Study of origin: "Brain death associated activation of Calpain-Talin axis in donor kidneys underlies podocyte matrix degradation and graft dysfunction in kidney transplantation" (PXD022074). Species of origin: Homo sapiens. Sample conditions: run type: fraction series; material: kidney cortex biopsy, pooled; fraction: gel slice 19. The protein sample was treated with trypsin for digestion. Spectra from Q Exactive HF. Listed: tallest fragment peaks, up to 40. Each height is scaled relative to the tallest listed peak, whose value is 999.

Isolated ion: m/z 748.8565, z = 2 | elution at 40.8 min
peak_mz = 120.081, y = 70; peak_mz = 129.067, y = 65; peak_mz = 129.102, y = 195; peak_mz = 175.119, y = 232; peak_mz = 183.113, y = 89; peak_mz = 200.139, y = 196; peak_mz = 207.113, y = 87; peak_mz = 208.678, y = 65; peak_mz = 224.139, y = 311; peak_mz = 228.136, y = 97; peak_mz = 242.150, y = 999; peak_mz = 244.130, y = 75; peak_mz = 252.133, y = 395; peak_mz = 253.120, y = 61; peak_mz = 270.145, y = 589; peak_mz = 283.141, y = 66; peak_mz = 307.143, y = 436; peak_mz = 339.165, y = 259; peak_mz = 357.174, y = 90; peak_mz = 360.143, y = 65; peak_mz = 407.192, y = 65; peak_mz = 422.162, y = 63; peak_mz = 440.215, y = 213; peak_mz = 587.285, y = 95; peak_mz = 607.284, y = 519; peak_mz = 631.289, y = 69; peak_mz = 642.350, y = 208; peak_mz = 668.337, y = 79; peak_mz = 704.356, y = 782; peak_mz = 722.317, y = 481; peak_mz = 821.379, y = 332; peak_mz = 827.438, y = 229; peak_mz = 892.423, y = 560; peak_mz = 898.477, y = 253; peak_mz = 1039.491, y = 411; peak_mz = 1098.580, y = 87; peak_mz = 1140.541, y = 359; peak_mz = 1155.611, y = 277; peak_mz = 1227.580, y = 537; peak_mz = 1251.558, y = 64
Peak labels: 242.150 is a2 | 270.145 is b2 | 892.423 is y8 | 1227.580 is y11 | 607.284 is y5 | 722.317 is y6 | 307.143 is y2 | 1039.491 is y9 | 252.133 is b2-18 | 1140.541 is y10 | 821.379 is y7 | 339.165 is b3-18 | 440.215 is b4-18 | 129.102 is y1-18 | 587.285 is b5-18 | 357.174 is b3 | 244.130 is int KD | 120.081 is immonium F | 129.067 is a1 | 407.192 is int STFA | 422.162 is y3 | 253.120 is b2-17
Leading candidate: (+42.01)-NLSTFAVDGKDC(+57.02)K
Confidence: medium
Not ruled out: none
Neutral mass: 1495.698 Da